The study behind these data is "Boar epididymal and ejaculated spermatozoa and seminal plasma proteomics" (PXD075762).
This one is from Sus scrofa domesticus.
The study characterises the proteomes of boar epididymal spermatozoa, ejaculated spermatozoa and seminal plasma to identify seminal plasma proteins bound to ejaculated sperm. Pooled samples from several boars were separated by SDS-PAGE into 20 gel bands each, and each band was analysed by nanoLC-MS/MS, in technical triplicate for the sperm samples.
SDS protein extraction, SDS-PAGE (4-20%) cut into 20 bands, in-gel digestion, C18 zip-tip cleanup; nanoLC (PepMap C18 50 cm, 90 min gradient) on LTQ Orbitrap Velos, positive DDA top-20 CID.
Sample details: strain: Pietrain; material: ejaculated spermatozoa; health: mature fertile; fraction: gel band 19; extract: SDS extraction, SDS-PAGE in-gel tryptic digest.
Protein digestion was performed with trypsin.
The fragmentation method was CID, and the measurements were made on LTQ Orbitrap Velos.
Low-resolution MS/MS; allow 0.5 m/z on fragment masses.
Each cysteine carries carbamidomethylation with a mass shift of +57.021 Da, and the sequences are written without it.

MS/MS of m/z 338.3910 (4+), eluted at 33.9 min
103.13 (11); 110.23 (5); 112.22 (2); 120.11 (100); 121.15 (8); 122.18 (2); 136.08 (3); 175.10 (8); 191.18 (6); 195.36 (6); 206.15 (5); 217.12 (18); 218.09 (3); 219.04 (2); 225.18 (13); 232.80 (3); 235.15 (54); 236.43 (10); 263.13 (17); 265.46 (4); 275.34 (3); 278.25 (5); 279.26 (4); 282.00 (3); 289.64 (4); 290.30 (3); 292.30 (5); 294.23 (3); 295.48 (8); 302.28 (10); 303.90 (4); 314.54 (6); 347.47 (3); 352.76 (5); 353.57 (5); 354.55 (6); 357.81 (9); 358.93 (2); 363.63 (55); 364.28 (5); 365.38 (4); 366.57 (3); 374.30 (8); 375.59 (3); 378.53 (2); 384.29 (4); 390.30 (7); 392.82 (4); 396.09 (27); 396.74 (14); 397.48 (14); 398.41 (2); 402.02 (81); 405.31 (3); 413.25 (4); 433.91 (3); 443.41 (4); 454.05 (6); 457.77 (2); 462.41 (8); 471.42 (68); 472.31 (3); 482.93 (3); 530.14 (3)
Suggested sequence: FDFGHW[+31.9898]GHCR (probable, 85%)
Modifications: dioxidation on W6
Chemical formula: C60H75N19O16S
Calculated monoisotopic mass: 1349.5360 Da
Precursor mass error: -0.8 ppm
Share of listed intensity explained: 55%
Bonds covered: 5 of 9
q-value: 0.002
Annotation:
* 175.10 = y1
* 295.48 = y6+++
* 471.42 = y7++
* 363.63 = y8+++
* 402.02 = y9+++
* 263.13 = b2
* 235.15 = a2
* 120.11 = imm. F